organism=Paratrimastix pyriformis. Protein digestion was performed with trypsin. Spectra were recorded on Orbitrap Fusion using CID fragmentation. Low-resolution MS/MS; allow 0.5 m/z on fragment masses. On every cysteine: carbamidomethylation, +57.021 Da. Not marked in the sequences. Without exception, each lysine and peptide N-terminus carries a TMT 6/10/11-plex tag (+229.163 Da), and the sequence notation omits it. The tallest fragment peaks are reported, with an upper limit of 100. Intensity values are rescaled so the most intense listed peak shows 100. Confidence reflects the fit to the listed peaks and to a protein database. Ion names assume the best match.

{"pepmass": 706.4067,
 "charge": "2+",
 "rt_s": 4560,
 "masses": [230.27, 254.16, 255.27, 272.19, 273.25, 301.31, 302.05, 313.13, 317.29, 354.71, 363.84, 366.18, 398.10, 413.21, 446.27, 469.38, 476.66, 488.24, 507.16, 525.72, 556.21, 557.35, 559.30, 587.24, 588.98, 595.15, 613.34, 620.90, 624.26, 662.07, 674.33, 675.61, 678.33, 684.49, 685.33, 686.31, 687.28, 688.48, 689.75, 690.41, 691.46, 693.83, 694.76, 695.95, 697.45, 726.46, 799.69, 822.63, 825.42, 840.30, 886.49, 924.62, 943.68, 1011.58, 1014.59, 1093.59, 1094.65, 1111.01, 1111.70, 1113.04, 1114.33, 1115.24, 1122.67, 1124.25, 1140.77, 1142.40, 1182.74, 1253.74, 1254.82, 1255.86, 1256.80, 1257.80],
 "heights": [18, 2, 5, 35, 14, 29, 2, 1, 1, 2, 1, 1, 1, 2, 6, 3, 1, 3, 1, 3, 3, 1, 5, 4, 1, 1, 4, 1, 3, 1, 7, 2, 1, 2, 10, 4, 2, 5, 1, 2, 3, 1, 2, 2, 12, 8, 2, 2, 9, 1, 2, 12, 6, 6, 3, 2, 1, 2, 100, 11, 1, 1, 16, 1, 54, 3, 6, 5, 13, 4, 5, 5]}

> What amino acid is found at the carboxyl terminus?
R, that is, arginine.

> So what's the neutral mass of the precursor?
1410.799 Da, which is the difference m/z − 1.00728 multiplied by 2.

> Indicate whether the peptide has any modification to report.
No modification to report.

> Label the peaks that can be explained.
{"y2": 272.19, "y4": 488.24, "y5": 587.24, "y7": 799.69, "y9": 943.68, "y10": 1014.59, "y11": 1111.70, "b1": 301.31, "b3": 469.38, "b5": 613.34, "b6": 726.46, "b7": 825.42, "b8": 924.62, "b9": 1011.58, "b10": 1140.77, "y2-NH3": 255.27, "b10-H2O": 1122.67, "parent-H2O++": 697.45}

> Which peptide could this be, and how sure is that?
APAGSLVVSEPR - 99%

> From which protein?
Uncharacterized protein (PAPYR_8233, A0ABQ8UEF8), residues 30 to 41.

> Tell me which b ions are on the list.
b1, b3, b5, b6, b7, b8, b9 and b10.

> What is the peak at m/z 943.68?
Peak at m/z 943.68, assigned y9: the last 9 residues (GSLVVSEPR), charge 1+.